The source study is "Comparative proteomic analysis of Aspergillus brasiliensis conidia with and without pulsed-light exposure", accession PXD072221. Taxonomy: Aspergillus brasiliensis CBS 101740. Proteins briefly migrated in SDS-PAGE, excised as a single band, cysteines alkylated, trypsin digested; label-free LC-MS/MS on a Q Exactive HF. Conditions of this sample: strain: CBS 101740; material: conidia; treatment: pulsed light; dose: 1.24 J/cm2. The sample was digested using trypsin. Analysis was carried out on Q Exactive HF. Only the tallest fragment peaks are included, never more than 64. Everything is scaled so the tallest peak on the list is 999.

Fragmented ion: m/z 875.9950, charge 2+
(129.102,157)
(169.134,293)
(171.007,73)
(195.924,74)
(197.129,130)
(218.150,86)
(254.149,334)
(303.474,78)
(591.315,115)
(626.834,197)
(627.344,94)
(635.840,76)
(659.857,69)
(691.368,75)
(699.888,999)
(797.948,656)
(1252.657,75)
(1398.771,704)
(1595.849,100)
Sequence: GVPVPQSNKRDELLAK
How sure: probable
Calculated monoisotopic mass: 1749.9737 Da
Bonds covered: 4 of 15
Protein match: Stress response protein ish1 (ASPBRDRAFT_125142, A0A1L9UJN0)
Location: 318-333
Species: Aspergillus brasiliensis
Neutral mass: 1749.975 Da
Order not fixed by the main ion series: G1-V2, P5-L14, A15-K16
Interpreted peaks:
129.102	a2
169.134	internal VP-CO
197.129	internal VP
218.150	y2
254.149	b3
691.368	y12-NH3++
699.888	y12++
797.948	y14++
1398.771	y12